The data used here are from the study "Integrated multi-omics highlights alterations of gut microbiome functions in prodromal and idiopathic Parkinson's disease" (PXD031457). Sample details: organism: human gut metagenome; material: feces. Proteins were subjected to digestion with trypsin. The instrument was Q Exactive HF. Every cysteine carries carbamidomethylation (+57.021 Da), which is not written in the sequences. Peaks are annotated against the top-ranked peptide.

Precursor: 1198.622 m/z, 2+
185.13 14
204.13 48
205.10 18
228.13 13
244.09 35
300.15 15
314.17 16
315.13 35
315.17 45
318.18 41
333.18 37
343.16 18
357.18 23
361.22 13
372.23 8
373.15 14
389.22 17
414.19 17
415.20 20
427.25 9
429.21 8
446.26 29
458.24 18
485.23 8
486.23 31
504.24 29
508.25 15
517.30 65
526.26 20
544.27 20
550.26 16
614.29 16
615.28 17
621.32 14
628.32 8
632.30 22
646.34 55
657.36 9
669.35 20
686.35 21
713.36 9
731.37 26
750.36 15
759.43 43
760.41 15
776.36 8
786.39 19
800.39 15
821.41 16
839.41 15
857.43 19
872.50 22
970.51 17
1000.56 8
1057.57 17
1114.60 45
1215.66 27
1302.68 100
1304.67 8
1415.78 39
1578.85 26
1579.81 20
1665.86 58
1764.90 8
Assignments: {"int(LA)": 185.13, "y2": 204.13, "b2": 205.10, "int(QV)": 228.13, "int(DQ)": 244.09, "int(LAD)": 300.15, "int(LEA)": 314.17, "int(ADQ)": 315.13, "y3-H2O": 315.17, "b3": 318.18, "y3": 333.18, "int(DQV)": 343.16, "int(GLAD)": 357.18, "a4": 361.22, "b4": 389.22, "int(ADQV)": 414.19, "int(ALLE)": 427.25, "y4": 446.26, "b5-H2O": 486.23, "b5": 504.24, "y5": 517.30, "b6-H2O": 614.29, "b6-NH3": 615.28, "y6-H2O": 628.32, "b6": 632.30, "y6": 646.34, "b7-H2O": 713.36, "b7": 731.37, "y7": 759.43, "b8-H2O": 800.39, "y8": 872.50, "y10": 1000.56, "y11": 1057.57, "y12": 1114.60, "y13": 1215.66, "y14": 1302.68, "y15": 1415.78, "y16": 1578.85, "y17": 1665.86}
Sequences that fit: {"FGLADQVSYISTGGGALLEAIEGK": "high, 99%"}
Elemental formula: C107H170N26O36
Theoretical neutral mass: 2395.2271 Da
Cleavages seen: 20 of 23
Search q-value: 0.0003
Neutral mass: 2395.229 Da